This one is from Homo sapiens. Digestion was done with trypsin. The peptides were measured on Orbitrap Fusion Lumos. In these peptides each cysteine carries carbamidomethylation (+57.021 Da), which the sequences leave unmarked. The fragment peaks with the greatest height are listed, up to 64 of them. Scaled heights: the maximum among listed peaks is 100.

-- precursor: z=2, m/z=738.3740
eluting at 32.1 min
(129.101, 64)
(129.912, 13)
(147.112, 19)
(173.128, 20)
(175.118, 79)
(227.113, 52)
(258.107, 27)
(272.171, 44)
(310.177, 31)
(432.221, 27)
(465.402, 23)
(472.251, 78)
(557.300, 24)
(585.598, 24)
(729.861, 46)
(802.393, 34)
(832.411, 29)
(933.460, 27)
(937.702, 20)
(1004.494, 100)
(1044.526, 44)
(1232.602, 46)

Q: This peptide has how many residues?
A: A total of 13 residues.

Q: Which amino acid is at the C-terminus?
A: Arginine (R)

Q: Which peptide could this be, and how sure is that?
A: SRLN(+0.98)ATASLEQER
How sure: secure, 99%

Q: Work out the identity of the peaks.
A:
y1	175.118
y3	432.221
y7	832.411
y8	933.460
y9	1004.494
y11	1232.602
b4	472.251
b8	802.393
b10	1044.526
b2-NH3	227.113
precursor-NH3++	729.861
internal-EQ	258.107